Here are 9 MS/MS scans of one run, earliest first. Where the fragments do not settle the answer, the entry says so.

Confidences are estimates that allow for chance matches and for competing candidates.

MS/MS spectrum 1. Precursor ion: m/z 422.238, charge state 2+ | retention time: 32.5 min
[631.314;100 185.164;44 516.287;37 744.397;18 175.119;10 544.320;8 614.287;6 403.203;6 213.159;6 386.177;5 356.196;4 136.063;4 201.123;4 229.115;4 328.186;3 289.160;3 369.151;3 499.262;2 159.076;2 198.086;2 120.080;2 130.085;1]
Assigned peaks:
175.119,y1
185.164,a2
213.159,b2
289.160,y2
328.186,b3
386.177,y3-NH3
403.203,y3
499.262,y4-NH3
516.287,y4
614.287,y5-NH3
631.314,y5
744.397,y6
Peptide call: VIDLNNR (confidence 99%)
Precursor neutral mass: 842.461 Da
Termini: one end was not made by the enzyme

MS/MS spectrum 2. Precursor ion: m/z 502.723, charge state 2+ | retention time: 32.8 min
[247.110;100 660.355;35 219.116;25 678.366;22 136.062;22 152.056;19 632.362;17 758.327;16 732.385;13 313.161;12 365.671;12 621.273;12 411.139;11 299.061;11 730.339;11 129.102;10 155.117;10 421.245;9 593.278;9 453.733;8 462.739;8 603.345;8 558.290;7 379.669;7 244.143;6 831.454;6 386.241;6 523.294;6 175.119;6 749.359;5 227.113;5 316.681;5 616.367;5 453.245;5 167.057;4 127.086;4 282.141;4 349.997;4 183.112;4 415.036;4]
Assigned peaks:
227.113,b2-NH3
244.143,b2
247.110,y2
313.161,b3-H3PO4
379.669,b6²⁺
411.139,b3
453.733,prec-H3PO4²⁺
523.294,b5-H3PO4
593.278,a5
621.273,b5
660.355,b6-H3PO4
730.339,a6
758.327,b6
Peptide call: SRS(+79.97)PLHPM (confidence 95%)
Precursor neutral mass: 1003.431 Da
Termini: one end was not made by the enzyme

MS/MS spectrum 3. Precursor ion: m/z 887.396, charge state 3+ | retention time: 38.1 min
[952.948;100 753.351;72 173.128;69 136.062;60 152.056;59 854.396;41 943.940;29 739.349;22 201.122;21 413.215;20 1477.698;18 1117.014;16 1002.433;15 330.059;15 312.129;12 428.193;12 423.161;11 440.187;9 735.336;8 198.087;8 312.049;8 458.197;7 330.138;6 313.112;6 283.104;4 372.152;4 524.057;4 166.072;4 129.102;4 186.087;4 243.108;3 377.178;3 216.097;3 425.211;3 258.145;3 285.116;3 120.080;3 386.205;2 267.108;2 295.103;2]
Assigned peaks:
120.080,Imm-F
129.102,y1-H2O
173.128,a2
186.087,int. QG
198.087,int. SQ-H2O
201.122,b2
216.097,int. SQ
243.108,int. QN
258.145,y2-H2O
267.108,int. HE
330.138,int. QGGS
377.178,y6²⁺
386.205,b4
413.215,y3
425.211,b5-H2O
735.336,y6-H2O
739.349,y13²⁺
753.351,y6
854.396,y7
952.948,y18-H3PO4²⁺
1477.698,y13
Peptide call: SIQGGSQPGGFS(+79.97)PGQNQVTPQDHEK (confidence 90%)
Precursor neutral mass: 2659.166 Da
Termini: one end was not made by the enzyme

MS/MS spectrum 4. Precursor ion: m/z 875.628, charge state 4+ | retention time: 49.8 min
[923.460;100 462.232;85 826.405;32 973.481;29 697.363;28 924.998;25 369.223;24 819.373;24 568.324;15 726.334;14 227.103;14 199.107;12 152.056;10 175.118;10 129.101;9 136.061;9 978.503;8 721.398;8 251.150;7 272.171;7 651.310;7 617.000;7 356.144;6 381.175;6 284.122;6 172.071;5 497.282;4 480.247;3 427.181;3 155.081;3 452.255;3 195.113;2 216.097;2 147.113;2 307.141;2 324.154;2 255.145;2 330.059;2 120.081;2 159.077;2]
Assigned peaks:
155.081,int. PG
159.077,b2
175.118,y1
195.113,int. PP
199.107,int. EP-CO
227.103,int. EP
255.145,y2-NH3
272.171,y2
284.122,int. PEG
324.154,int. PPE
356.144,int. PEE
369.223,y3
381.175,int. GPPE
427.181,int. PEEA
462.232,y8²⁺
480.247,int. PPEGV
497.282,y4
568.324,y5
697.363,y6
826.405,y7
923.460,y8
Peptide call: GTEPS(+79.97)PGGT(+79.97)PQPSRPVS(+79.97)PAGPPEGVPEEAQPPR (confidence 45%); else GTEPS(+79.97)PGGTPQPS(+79.97)RPVS(+79.97)PAGPPEGVPEEAQPPR (confidence 20%); else GTEPS(+79.97)PGGT(+79.97)PQPS(+79.97)RPVSPAGPPEGVPEEAQPPR (confidence 10%)
These differ only in where the modification sits.
Precursor neutral mass: 3498.483 Da

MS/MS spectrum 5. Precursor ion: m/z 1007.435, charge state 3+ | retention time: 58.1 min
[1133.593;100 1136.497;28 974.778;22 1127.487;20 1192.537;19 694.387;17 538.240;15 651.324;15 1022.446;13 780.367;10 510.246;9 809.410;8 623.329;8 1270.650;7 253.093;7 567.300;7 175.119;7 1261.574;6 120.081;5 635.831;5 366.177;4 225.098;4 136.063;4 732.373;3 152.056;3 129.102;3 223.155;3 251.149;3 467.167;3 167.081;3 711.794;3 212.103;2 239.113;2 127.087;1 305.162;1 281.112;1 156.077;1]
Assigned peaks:
120.081,Imm-F
175.119,y1
212.103,int. PN
223.155,int. HI-CO
225.098,int. DH-CO
239.113,int. TH
251.149,int. HI
253.093,int. DH
305.162,y2-NH3
366.177,int. DHI
510.246,a4
538.240,b4
567.300,y10²⁺
623.329,a5
635.831,y11²⁺
651.324,b5
694.387,y6
711.794,b12-H3PO4²⁺
780.367,b6
809.410,y7
974.778,prec-H3PO4³⁺
1022.446,y18-H3PO4²⁺
1133.593,y10
1136.497,y20-H3PO4²⁺
1261.574,y22-H3PO4²⁺
1270.650,y11
Peptide call: VWDHIEVS(+79.97)DDEDETHPNIDTASLFR (confidence 90%)
Precursor neutral mass: 3019.283 Da
Termini: one end was not made by the enzyme

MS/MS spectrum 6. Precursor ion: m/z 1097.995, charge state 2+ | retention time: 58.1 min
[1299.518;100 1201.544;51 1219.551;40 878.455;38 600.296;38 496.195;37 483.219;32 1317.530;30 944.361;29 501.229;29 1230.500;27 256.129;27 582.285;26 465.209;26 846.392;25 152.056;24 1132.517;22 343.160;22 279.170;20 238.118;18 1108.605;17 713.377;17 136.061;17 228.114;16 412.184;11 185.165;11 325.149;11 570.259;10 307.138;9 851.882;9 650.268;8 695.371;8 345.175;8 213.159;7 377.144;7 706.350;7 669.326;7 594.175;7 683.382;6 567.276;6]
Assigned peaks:
185.165,int. VL-CO
213.159,int. VL
238.118,int. ASP-H2O
256.129,int. ASP
279.170,y2
343.160,int. SPGT
345.175,int. SSAV
496.195,b5-H3PO4
501.229,int. PGTSSA
594.175,b5
650.268,b7-H3PO4
846.392,b9-H3PO4
878.455,y9
944.361,b9
1132.517,b12-H3PO4
1219.551,b13-H3PO4
1230.500,b12
1299.518,b13-H2O
1317.530,b13
Peptide call: SMAHS(+79.97)PGPVSQASPGTSSAVLF (confidence 85%); else S(+79.97)MAHSPGPVSQASPGTSSAVLF (confidence 5%)
These differ only in where the modification sits.
Precursor neutral mass: 2193.975 Da
Termini: one end was not made by the enzyme

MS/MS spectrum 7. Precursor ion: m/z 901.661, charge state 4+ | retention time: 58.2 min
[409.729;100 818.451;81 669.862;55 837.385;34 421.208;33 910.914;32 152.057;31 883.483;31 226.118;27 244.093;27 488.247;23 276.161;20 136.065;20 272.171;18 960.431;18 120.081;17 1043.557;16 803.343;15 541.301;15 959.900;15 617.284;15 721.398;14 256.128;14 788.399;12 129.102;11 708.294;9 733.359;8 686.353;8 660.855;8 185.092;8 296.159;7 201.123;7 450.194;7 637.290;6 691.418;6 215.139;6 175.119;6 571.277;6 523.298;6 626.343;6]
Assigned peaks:
120.081,Imm-F
175.119,y1
185.092,int. SP
201.123,int. VT
215.139,int. IT
226.118,int. PQ
256.128,int. PTG
272.171,y2
296.159,int. PPT
409.729,y8²⁺
450.194,b4
523.298,y5
660.855,y13-H2O²⁺
669.862,y13²⁺
721.398,y7
818.451,y8
1043.557,y10
Peptide call: SSFQITSVTTDY(+79.97)EGPGSPGASDPPTPQPPTGPPPR at M+1 (confidence 20%); else SSFQITSVTTDYEGPGS(+79.97)PGASDPPTPQPPTGPPPR at M+1 (confidence 10%); else SSFQITS(+79.97)VTTDYEGPGSPGASDPPTPQPPTGPPPR at M+1 (confidence 10%); else SSFQIT(+79.97)SVTTDYEGPGSPGASDPPTPQPPTGPPPR at M+1 (confidence 5%)
These differ only in where the modification sits.
Precursor neutral mass: 3602.615 Da (M+1 peak)

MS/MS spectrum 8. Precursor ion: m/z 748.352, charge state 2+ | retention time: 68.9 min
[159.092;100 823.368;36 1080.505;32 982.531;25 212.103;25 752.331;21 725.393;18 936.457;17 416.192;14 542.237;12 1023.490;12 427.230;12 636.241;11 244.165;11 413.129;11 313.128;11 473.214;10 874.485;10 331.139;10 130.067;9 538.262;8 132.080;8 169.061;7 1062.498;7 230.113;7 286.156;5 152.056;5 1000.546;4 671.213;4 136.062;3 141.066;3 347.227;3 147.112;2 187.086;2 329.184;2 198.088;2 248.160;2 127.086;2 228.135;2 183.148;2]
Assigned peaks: nothing assigned
Peptide call: no confident match
Precursor neutral mass: 1494.689 Da

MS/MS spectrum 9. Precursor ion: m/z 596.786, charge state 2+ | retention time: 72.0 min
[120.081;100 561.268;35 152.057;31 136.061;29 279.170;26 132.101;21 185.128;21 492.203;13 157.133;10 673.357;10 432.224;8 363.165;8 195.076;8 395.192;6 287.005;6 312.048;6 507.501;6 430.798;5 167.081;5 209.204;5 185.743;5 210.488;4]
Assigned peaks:
120.081,Imm-F
132.101,y1
157.133,a2
185.128,b2
279.170,y2
395.192,int. PPAE
673.357,y6
Peptide call: ALAPS(+79.97)PPAEFI (confidence 70%)
Precursor neutral mass: 1191.557 Da

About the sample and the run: Species of origin: Homo sapiens. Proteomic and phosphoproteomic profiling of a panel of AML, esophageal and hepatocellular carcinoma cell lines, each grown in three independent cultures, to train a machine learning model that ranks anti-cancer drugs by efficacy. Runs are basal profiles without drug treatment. Conditions of this sample: material: cancer cell line. Cleavage enzyme: trypsin. The instrument in this experiment was Q Exactive Plus.